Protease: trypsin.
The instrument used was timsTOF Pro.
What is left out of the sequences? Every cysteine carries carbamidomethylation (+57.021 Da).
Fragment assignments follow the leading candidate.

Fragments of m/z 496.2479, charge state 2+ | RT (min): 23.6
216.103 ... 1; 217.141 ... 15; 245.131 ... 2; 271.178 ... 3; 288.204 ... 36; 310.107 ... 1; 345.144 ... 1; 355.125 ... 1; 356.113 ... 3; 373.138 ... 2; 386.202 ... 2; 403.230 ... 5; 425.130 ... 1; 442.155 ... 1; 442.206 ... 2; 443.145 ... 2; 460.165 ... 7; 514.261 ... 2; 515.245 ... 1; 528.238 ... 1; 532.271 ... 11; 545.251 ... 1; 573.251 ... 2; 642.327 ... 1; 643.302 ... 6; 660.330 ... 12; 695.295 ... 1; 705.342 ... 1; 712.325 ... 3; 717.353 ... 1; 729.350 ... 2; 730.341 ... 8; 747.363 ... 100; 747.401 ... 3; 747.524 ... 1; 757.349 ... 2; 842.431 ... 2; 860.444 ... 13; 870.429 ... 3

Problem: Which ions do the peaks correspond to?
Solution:
- y2 +IR, 288.20
- y3 +D, 403.23
- y4 +E, 532.27
- y5 +Q, 660.33
- y6 +S, 747.36
- y7 +I, 860.44
- b2 +MI, 245.13
- y2-17, 271.18
- y3-17, 386.20
- y4-18, 514.26
- y4-17, 515.25
- y5-18, 642.33
- y5-17, 643.30
- y6-18, 729.35
- y6-17, 730.34
- y7-18, 842.43
- b4-18, 442.21
- internal SQED, 460.17

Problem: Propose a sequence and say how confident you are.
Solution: {"MISQEDIR": "confident"}